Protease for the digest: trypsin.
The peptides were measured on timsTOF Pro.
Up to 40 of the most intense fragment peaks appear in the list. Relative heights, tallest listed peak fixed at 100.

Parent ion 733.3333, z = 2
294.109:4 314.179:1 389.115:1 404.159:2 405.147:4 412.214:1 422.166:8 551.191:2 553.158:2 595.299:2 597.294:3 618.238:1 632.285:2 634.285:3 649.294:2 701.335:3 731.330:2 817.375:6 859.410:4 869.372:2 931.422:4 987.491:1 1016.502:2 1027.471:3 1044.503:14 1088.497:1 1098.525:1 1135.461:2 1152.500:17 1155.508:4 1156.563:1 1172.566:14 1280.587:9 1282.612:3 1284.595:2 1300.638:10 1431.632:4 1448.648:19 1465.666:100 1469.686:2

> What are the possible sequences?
{"GQKPGEGYNIQQM(+15.99)": "99%"}

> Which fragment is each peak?
y(2) +QM(+15.99) at 294.109 | y(3) +Q at 422.166 | y(5) +NI at 649.294 | y(7) +GY at 869.372 | y(10) +PGE at 1152.500 | y(11) +K at 1280.587 | b(3) +GQK at 314.179 | b(6) +PGE at 597.294 | b(8) +GY at 817.375 | b(9) +N at 931.422 | b(10) +I at 1044.503 | b(11) +Q at 1172.566 | b(12) +Q at 1300.638 | y(3)-H2O at 404.159 | y(3)-NH3 at 405.147 | y(10)-CH4SO at 1088.497 | y(10)-NH3 at 1135.461 | y(11)-NH3^2 at 632.285 | b(10)-NH3 at 1027.471 | b(12)-H2O at 1282.612 | a(10) at 1016.502 | p-CH4SO^2 at 701.335 | p at 1465.666 | internal KPGE at 412.214